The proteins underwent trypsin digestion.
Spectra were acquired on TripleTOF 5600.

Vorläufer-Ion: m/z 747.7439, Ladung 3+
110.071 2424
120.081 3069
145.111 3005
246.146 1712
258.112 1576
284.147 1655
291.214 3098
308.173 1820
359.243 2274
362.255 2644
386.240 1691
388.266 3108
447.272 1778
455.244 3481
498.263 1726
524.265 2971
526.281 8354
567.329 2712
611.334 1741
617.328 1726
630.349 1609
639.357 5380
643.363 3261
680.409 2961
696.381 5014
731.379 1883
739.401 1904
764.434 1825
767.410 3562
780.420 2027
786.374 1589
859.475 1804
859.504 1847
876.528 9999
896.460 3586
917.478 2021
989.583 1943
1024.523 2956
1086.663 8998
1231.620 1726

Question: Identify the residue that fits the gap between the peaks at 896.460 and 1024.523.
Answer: A difference of 128.063 is observed; it matches glutamine (Q), residue mass 128.059.

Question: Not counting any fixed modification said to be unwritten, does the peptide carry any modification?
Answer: Yes. Modification list: an iTRAQ 4-plex tag on the N-terminus.

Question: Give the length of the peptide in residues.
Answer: Peptide length = 19 residues.

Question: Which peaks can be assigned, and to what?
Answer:
m/z 110.071: Imm-H
m/z 120.081: Imm-F
m/z 308.173: b1
m/z 359.243: y3
m/z 447.272: int. PVIH
m/z 455.244: b2
m/z 526.281: b3
m/z 567.329: y5
m/z 639.357: b4
m/z 680.409: y6
m/z 696.381: b5
m/z 764.434: y14-H2O^2+
m/z 767.410: b6
m/z 859.504: y8-NH3
m/z 876.528: y8
m/z 896.460: b7
m/z 1024.523: b8
m/z 1086.663: y10

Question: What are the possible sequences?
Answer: (itraq4)-YFAIGAEQMPLPVIHALAR (prob. 0.99)